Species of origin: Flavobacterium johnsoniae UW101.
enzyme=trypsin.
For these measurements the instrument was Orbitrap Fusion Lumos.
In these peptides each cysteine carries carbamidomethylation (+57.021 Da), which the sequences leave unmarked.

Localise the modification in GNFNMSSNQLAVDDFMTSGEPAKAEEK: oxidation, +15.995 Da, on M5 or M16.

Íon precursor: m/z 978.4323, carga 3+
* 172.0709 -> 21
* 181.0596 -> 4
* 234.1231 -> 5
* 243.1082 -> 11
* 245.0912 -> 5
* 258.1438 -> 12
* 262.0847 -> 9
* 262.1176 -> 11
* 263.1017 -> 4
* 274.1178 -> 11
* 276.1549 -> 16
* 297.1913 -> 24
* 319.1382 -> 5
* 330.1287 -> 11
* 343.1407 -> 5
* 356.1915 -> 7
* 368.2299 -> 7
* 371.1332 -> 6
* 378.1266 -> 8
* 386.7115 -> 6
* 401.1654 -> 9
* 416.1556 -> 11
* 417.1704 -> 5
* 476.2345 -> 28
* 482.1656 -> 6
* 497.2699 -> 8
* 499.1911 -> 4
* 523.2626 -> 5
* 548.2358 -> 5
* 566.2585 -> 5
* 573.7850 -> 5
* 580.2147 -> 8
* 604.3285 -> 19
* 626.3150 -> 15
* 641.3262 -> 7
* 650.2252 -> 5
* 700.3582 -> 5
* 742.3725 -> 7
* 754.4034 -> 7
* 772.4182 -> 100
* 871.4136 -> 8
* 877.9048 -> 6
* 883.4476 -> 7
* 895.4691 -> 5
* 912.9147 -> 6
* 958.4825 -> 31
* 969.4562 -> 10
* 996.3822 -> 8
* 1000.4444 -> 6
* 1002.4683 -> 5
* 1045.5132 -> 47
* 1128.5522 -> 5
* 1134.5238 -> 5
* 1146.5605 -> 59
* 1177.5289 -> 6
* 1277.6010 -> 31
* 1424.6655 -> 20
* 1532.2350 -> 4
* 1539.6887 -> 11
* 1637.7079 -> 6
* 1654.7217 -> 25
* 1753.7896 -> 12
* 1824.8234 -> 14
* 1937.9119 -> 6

y12 at 1277.6010, y13 at 1424.6655 and y15 at 1654.7217 can be explained by M5 but not by M16. Position of the modification: M5. Written out: GNFNM(ox)SSNQLAVDDFMTSGEPAKAEEK.

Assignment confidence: secure
Peaks accounted for:
b2	172.0709
internal NF-CO	234.1231
internal NQ	243.1082
y2-H2O	258.1438
internal NM(ox)	262.0847
internal NF	262.1176
internal DF	263.1017
y2	276.1549
internal PAK	297.1913
b3	319.1382
internal VDD	330.1287
internal NQL	356.1915
internal PAKA	368.2299
internal DDF	378.1266
y7(2+)	386.7115
internal AVDD	401.1654
b4-NH3	416.1556
internal SSNQ	417.1704
y4	476.2345
internal PAKAE	497.2699
y10(2+)	523.2626
y11(2+)	573.7850
b5	580.2147
y5	604.3285
internal PAKAEE	626.3150
b6-NH3	650.2252
y7-H2O	754.4034
y7	772.4182
y8-H2O	883.4476
y17(2+)	912.9147
y9	958.4825
y18(2+)	969.4562
b9	996.3822
y10	1045.5132
y11-H2O	1128.5522
y11	1146.5605
y22(2+)	1177.5289
y12	1277.6010
y13	1424.6655
y14	1539.6887
y15-NH3	1637.7079
y15	1654.7217
y16	1753.7896
y17	1824.8234
y18	1937.9119